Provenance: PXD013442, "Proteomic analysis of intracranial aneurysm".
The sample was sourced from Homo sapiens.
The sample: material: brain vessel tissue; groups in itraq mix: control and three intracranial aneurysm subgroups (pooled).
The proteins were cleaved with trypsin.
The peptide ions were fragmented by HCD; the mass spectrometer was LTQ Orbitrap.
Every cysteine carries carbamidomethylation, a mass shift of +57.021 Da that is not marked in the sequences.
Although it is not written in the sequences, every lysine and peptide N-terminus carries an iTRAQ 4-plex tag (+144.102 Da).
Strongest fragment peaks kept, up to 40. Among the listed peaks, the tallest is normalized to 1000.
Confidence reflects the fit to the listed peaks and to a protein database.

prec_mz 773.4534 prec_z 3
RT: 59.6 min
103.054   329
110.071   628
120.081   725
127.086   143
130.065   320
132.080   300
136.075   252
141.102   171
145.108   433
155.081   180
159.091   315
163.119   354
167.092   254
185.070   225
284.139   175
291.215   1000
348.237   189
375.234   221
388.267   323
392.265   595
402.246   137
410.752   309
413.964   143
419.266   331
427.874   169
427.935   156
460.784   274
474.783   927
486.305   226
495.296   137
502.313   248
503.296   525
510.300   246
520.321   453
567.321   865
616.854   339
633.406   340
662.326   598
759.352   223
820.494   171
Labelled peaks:
  120.08 immonium F
  127.09 int. GP-CO
  145.11 whole tag
  155.08 int. GP
  159.09 immonium W
  284.14 int. PW
  291.22 y_1+
  375.23 b_4++
  392.27 y_2+
  410.75 b_5++
  474.78 b_6++
  502.31 y_3-H2O+
  503.30 y_3-NH3+
  510.30 b_7++
  520.32 y_3+
  567.32 b_8++
  616.85 b_9++
  633.41 y_4+
  820.49 b_5+
Proposed sequence: KQFGAQANVIGPWIQTK, probability 0.99
Modifications: only the fixed ones
Elemental formula: C99[13C]9H172N27[15N]3O26
Calculated monoisotopic mass: 2317.3272 Da
Precursor error: +4.8 ppm
Intensity explained: 59%
Backbone bonds with an ion: 10 of 16
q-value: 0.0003
Protein match: Alpha-actinin-1 (ACTN1, P12814)
Protein positions: 633-649
Species: Homo sapiens
Observed mass: 2317.338 Da